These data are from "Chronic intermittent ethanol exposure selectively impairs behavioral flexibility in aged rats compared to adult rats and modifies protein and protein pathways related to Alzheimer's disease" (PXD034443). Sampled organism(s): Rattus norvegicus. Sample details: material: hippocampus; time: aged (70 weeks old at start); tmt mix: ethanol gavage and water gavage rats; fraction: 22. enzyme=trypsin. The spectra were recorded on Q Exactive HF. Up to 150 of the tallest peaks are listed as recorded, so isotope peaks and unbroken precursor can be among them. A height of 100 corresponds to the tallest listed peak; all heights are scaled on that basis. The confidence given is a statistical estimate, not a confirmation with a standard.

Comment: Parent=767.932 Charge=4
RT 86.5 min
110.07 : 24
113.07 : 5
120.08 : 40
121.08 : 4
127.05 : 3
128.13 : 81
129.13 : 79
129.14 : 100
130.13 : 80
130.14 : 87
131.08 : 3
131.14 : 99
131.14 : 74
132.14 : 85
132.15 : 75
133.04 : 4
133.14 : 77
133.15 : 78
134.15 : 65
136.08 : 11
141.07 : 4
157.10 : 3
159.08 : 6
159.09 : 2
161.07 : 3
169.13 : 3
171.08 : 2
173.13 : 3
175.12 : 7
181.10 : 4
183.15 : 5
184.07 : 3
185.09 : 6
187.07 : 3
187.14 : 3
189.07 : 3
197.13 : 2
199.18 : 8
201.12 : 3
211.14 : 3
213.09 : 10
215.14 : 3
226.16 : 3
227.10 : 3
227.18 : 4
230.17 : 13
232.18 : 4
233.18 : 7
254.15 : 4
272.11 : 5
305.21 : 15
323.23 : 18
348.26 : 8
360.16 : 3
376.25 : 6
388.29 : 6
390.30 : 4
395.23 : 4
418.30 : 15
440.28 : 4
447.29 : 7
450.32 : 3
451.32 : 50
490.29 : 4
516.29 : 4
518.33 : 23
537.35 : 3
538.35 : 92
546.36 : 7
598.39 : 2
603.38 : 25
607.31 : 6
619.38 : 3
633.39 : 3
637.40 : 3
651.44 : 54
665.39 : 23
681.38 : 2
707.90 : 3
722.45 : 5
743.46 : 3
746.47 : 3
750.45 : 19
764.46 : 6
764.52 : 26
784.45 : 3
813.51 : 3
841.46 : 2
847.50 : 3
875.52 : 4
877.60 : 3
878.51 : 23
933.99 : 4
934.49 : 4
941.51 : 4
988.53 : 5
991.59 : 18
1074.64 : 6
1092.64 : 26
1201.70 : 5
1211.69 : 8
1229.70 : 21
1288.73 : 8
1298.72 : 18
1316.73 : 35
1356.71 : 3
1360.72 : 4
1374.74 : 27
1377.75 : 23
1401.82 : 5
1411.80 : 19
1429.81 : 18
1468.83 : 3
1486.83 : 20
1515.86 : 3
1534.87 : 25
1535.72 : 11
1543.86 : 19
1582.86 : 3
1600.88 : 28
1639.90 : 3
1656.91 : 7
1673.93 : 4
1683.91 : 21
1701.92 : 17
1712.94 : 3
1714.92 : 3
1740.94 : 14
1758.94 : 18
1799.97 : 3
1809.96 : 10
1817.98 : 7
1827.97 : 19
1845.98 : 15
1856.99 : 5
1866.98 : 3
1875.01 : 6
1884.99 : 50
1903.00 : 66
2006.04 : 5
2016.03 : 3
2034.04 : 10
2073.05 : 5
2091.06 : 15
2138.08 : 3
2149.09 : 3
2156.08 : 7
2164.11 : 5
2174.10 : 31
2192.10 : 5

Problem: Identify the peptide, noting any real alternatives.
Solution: {"[TMTpro]-LQGFQLTHSLGGGTGSGMGTLLISK[TMTpro]": "99%"}

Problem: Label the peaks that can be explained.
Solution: 110.07 is immonium H; 120.08 is immonium F; 121.08 is immonium F 13C; 128.13 is reporter ion; 129.13 is reporter ion; 129.14 is reporter ion; 130.13 is reporter ion; 130.14 is reporter ion; 131.08 is internal GT-CO; 131.14 is reporter ion; 131.14 is reporter ion; 132.14 is reporter ion; 132.15 is reporter ion; 133.14 is reporter ion; 133.15 is reporter ion; 134.15 is reporter ion; 141.07 is internal GT-H2O; 159.08 is internal GT; 161.07 is internal GM-CO; 173.13 is internal SL-CO; 187.14 is internal LT-CO; 189.07 is internal GM; 197.13 is internal LT-H2O; 199.18 is internal LL-CO; 201.12 is internal SL; 215.14 is internal LT; 227.18 is internal LL; 305.21 is cleaved tag; 390.30 is a1; 418.30 is b1; 451.32 is y1; 538.35 is y2; 546.36 is b2; 603.38 is b3; 651.44 is y3; 722.45 is a4; 750.45 is b4; 764.52 is y4; 877.60 is y5; 878.51 is b5; 991.59 is b6; 1074.64 is b7-H2O; 1092.64 is b7; 1201.70 is a8; 1211.69 is b8-H2O; 1229.70 is b8; 1288.73 is a9; 1298.72 is b9-H2O; 1316.73 is b9; 1401.82 is a10; 1411.80 is b10-H2O; 1429.81 is b10; 1468.83 is y12; 1486.83 is b11; 1515.86 is a12; 1543.86 is b12; 1600.88 is b13; 1639.90 is y15; 1673.93 is a14; 1683.91 is b14-H2O; 1701.92 is b14; 1740.94 is b15-H2O; 1758.94 is b15; 1817.98 is a16; 1827.97 is b16-H2O; 1845.98 is b16; 1875.01 is a17; 1884.99 is b17-H2O; 1903.00 is b17; 2006.04 is a18; 2016.03 is b18-H2O; 2034.04 is b18; 2073.05 is b19-H2O; 2091.06 is b19; 2164.11 is a20; 2174.10 is b20-H2O; 2192.10 is b20

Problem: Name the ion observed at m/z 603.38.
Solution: The m/z 603.38 peak is b3, meaning the first 3 residues (LQG), charge 1+.

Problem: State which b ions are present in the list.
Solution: b1, b2, b3, b4, b5, b6, b7, b8, b9, b10, b11, b12, b13, b14, b15, b16, b17, b18, b19 and b20.

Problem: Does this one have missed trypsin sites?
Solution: None.

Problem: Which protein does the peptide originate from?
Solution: Tubulin beta-3 chain (Tubb3, Q4QRB4), residues 130 to 154; the same sequence is also encoded elsewhere (other genes: 7).